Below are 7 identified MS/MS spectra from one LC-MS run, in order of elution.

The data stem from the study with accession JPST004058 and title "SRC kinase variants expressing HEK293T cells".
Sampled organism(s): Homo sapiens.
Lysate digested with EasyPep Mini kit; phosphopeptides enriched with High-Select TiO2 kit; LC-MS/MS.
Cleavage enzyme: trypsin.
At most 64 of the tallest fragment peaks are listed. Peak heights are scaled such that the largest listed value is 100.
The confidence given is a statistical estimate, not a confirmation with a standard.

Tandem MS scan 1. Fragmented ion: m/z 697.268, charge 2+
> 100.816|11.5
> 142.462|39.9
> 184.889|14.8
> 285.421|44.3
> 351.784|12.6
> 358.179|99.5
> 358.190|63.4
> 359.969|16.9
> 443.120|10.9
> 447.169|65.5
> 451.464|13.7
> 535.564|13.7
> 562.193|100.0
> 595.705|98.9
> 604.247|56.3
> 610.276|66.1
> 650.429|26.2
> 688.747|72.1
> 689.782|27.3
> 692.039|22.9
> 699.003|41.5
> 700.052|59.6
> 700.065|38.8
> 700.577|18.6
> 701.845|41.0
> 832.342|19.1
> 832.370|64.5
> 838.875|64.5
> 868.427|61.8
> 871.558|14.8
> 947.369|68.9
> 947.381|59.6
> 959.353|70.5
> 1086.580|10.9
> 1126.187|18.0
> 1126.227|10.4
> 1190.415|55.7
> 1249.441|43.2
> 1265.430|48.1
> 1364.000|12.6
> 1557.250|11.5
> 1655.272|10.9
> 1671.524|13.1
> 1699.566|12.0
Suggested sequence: RSNEETDDY[Phospho]GK (prob. 90%)
Peak assignments: 562.193 [y4]; 358.179 [b3]; 595.705 [b9 2+]; 688.747 [p-NH3 2+]; 947.369 [b8]; 447.169 [y3]; 1190.415 [b9]; 832.342 [b7]

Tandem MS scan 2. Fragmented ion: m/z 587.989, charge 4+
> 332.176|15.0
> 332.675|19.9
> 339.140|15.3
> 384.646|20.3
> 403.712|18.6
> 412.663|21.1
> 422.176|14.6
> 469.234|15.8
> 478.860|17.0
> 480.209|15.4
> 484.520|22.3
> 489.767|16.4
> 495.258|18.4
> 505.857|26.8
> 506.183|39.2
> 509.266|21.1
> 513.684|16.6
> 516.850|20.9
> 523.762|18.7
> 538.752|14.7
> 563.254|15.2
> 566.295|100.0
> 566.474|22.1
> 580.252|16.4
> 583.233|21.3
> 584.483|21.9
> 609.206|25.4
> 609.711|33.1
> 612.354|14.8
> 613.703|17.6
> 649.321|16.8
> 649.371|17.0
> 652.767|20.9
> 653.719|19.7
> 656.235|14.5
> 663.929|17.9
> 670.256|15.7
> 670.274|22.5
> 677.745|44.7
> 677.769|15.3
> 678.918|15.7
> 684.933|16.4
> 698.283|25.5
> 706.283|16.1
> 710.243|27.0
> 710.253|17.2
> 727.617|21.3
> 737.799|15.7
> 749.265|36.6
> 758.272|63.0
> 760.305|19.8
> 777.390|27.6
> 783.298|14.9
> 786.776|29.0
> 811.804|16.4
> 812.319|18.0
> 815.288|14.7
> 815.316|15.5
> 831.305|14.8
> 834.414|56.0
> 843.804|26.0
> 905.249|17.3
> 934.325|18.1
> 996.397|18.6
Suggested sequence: APKPDGPGGGPGGSHM[Oxidation]GGNY[Phospho]GDDR (prob. 90%)
Peak assignments: 566.295 [b6]; 758.272 [y14 2+]; 834.414 [b10]; 749.265 [y14-H2O 2+]; 609.711 [y10 2+ isotope]; 786.776 [y15 2+]; 777.390 [b9]; 505.857 [y14 3+]; 843.804 [y17 2+]; 609.206 [y10 2+]; 583.233 [PGGSHM[Oxidation] internal]; 727.617 [y22 3+]; 509.266 [b5]; 495.258 [PKPDG internal]; 684.933 [y21 3+]; 811.804 [y17-CH4SO 2+]; 339.140 [GGSH internal]; 332.176 [b7 2+]; 783.298 [y16-CH4SO 2+]; 815.288 [y16 2+]

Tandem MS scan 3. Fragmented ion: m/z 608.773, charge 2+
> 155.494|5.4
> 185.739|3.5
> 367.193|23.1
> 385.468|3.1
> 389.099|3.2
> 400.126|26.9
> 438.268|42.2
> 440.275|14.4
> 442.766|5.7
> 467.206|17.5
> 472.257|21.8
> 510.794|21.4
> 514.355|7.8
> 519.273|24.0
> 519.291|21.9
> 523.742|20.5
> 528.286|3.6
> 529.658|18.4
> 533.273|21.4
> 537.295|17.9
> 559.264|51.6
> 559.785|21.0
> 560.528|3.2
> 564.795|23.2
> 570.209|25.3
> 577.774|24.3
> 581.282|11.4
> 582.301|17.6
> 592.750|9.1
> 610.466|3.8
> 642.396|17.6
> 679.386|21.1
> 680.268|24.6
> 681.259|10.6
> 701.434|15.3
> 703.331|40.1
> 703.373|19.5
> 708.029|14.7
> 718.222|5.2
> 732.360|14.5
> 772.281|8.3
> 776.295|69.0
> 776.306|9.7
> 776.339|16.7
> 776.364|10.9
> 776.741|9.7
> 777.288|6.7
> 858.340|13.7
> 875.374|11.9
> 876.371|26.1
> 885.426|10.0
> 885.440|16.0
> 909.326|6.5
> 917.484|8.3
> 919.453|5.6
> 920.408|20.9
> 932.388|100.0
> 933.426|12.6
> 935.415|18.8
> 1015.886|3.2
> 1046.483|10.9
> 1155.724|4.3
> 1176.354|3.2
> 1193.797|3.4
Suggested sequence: GNLGVY[Phospho]QETR (prob. 90%)
Peak assignments: 932.388 [y7]; 776.295 [y5]; 400.126 [GVY[Phospho] internal]; 533.273 [y4]; 559.785 [p-H3PO4 2+]; 858.340 [y6-NH3]; 875.374 [y6]

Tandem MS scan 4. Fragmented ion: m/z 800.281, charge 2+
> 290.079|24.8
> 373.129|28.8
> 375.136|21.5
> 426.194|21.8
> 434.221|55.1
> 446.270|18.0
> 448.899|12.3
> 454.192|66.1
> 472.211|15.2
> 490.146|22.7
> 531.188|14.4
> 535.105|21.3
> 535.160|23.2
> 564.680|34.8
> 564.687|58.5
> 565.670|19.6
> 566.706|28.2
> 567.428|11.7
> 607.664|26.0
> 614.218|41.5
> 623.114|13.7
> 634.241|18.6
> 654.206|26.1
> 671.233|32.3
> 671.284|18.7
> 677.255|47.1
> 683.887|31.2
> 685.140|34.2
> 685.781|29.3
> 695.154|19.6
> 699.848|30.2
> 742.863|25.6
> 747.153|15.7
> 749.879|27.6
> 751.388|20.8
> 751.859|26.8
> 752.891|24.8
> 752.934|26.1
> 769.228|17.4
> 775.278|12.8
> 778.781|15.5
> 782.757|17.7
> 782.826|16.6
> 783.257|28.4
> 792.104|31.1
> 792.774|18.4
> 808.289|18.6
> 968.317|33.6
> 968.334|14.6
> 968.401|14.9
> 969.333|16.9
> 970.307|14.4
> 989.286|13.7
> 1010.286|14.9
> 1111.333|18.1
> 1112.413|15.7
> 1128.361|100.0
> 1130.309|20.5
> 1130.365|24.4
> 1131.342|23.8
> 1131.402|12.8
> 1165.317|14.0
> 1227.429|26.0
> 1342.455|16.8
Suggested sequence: EENVC[Carbamidomethyl]C[Carbamidomethyl]MY[Phospho]SAEK (prob. 99%)
Peak assignments: 1128.361 [y8]; 454.192 [b4-H2O]; 434.221 [y4]; 677.255 [y5]; 614.218 [y9 2+]; 564.680 [y8 2+]; 968.317 [y7]; 671.233 [y10 2+]; 373.129 [b3]; 1227.429 [y9]; 535.105 [C[Carbamidomethyl]MY[Phospho] internal]; 808.289 [y6]; 1111.333 [y8-NH3]; 472.211 [b4]

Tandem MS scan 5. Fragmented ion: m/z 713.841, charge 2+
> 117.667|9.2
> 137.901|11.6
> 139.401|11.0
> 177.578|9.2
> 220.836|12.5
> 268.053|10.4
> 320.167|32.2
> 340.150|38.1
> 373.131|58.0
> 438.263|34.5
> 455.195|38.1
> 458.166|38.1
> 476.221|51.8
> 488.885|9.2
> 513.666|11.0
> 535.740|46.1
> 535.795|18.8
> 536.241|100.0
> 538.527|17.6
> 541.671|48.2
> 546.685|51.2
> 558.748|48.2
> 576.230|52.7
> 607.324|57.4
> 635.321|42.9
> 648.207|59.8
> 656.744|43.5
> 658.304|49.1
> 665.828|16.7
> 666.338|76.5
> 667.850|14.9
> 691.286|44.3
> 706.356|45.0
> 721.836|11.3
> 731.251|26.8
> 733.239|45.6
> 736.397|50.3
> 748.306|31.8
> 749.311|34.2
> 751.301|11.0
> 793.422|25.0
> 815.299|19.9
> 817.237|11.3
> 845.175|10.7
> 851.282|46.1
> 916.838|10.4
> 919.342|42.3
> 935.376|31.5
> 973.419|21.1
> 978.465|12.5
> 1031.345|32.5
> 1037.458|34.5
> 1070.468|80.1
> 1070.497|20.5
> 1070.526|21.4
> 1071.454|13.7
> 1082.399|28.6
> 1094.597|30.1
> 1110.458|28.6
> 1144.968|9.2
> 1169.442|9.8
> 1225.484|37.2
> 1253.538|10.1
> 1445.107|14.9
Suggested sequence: LKDPPQGY[Phospho]FGPK (prob. 90%)
Peak assignments: 1070.468 [y9]; 736.397 [b7]; 535.740 [y9 2+]; 691.286 [y5]; 748.306 [y6]; 973.419 [y8]

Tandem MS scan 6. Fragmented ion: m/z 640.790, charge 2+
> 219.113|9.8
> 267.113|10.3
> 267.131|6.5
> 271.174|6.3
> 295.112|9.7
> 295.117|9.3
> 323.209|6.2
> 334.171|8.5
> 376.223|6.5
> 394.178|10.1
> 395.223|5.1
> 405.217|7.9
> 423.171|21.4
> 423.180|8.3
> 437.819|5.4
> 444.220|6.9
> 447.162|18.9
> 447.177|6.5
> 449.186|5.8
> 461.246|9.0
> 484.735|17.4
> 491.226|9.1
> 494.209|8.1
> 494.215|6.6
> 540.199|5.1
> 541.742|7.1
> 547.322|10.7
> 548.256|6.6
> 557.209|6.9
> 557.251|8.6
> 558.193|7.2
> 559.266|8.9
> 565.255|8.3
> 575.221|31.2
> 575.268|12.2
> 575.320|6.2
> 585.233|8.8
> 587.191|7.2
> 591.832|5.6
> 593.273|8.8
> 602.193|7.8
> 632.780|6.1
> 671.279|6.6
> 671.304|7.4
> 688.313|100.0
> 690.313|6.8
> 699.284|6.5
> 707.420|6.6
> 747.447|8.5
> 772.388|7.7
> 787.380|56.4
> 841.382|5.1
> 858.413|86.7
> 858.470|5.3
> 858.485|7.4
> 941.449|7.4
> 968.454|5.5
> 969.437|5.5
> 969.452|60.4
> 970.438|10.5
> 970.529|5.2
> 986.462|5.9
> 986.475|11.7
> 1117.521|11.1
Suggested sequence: YMQAVIQY[Phospho]GK (prob. 99%)
Peak assignments: 688.313 [y5]; 858.413 [y7]; 787.380 [y6]; 575.221 [y4]; 423.171 [b3]; 447.162 [y3]; 575.268 [b5-H2O]; 986.475 [y8]; 1117.521 [y9]; 267.113 [a2]; 295.112 [b2]; 559.266 [y9 2+]; 593.273 [b5]; 494.209 [b4]; 558.193 [y4-NH3]; 671.279 [y5-NH3]; 969.437 [y8-NH3]; 841.382 [y7-NH3]

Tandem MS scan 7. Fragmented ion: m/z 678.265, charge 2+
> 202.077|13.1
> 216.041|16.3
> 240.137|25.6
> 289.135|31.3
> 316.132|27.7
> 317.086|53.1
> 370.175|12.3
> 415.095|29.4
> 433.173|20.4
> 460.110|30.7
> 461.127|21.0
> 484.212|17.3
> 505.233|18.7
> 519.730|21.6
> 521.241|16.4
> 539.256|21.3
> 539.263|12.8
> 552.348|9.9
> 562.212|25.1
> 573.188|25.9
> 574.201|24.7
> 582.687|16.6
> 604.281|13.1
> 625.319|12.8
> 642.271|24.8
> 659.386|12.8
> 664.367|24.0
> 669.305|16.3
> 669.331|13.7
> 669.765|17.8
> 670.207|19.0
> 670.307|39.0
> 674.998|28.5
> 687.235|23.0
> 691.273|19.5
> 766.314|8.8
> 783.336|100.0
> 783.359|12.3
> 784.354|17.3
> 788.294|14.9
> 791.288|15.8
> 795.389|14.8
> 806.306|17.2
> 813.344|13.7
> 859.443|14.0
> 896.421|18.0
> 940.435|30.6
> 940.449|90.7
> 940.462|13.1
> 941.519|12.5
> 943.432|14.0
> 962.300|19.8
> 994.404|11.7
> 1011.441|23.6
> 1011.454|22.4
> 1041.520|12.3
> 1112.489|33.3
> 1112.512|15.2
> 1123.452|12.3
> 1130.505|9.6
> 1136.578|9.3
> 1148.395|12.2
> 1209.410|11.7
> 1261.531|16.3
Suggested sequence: Y[Phospho]TDINMEDFK (prob. 99%)
Peak assignments: 783.336 [y6]; 317.086 [a2]; 1112.489 [y9]; 460.110 [b3]; 573.188 [b4]; 1011.441 [y8]; 687.235 [b5]; 670.207 [b5-NH3]; 896.421 [y7]; 216.041 [a1]; 994.404 [y8-NH3]; 1209.410 [b9]; 766.314 [y6-NH3]